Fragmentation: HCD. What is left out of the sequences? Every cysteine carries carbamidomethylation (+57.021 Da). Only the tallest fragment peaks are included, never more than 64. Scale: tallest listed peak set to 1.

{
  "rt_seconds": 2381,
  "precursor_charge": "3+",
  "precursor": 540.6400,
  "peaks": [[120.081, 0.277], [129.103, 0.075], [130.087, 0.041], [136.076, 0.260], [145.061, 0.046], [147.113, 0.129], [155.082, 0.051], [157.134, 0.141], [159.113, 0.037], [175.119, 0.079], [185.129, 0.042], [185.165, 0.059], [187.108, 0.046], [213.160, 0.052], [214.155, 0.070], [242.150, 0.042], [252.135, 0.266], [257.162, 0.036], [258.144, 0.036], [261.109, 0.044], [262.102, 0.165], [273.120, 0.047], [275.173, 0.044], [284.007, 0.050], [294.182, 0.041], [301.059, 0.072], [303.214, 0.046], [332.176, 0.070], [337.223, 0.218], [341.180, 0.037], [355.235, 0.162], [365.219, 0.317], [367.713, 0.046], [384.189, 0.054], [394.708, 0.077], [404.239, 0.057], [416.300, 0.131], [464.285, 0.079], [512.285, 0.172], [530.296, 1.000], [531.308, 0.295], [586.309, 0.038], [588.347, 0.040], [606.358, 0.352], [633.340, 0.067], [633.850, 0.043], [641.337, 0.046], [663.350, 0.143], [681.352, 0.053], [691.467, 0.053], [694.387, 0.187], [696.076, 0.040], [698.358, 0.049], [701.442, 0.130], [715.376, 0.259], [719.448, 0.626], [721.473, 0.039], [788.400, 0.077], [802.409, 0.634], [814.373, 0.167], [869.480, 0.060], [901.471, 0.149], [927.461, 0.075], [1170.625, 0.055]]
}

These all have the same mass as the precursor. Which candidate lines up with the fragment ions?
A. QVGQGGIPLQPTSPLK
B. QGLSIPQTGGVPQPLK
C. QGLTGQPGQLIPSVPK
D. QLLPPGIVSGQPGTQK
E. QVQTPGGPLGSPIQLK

D, i.e. QLLPPGIVSGQPGTQK.

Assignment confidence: 99%
Peak labels: 129.103 y1-H2O, 130.087 y1-NH3, 145.061 internal SG, 147.113 y1, 155.082 internal PG, 159.113 internal VS-CO, 185.165 internal IV-CO, 187.108 internal VS, 213.160 internal IV, 214.155 a2, 242.150 b2, 252.135 internal PPG, 257.162 y2-H2O, 258.144 y2-NH3, 273.120 internal SGQ, 275.173 y2, 337.223 b3-H2O, 355.235 b3, 365.219 internal LPPG, 384.189 internal QPGT, 464.285 internal PPGIV, 512.285 y5-H2O, 530.296 y5, 588.347 b6-H2O, 606.358 b6, 633.340 y13(2+), 698.358 y7-NH3, 701.442 b7-H2O, 715.376 y7, 719.448 b7, 802.409 y8, 901.471 y9